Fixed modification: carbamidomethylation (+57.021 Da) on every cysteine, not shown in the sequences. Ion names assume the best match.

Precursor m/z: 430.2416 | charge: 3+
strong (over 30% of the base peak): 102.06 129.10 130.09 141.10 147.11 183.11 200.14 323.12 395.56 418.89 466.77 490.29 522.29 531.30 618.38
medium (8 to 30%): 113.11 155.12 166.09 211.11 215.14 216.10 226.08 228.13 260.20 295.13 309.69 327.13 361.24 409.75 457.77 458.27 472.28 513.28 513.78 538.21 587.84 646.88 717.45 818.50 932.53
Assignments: 147.11 y_1 +K, 260.20 y_2 +I, 361.24 y_3 +T, 490.29 y_4 +E, 618.38 y_5 +K, 309.69 y_5(2+), 717.45 y_6 +V, 818.50 y_7 +T, 409.75 y_7(2+), 932.53 y_8 +N, 466.77 y_8(2+), 531.30 y_9(2+) +E, 587.84 y_10(2+) +L, 228.13 b_2 +NL, 129.10 y_1-H2O, 130.09 y_1-NH3, 472.28 y_4-H2O, 457.77 y_8-H2O(2+), 458.27 y_8-NH3(2+), 522.29 y_9-H2O(2+), 211.11 b_2-NH3, 200.14 a_2, 215.14 int TI, 216.10 int NT, 102.06 imm(E)
Ranking:
1. NLENTVKETIK - 0.99
Modified residues: none
Elemental formula: C55H97N15O20
Theoretical neutral mass: 1287.7034 Da
Precursor error: -0.4 ppm
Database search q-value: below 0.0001
Neutral mass: 1287.703 Da

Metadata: Proteins were digested with trypsin. The experiment used Orbitrap Exploris 480 as its mass spectrometer.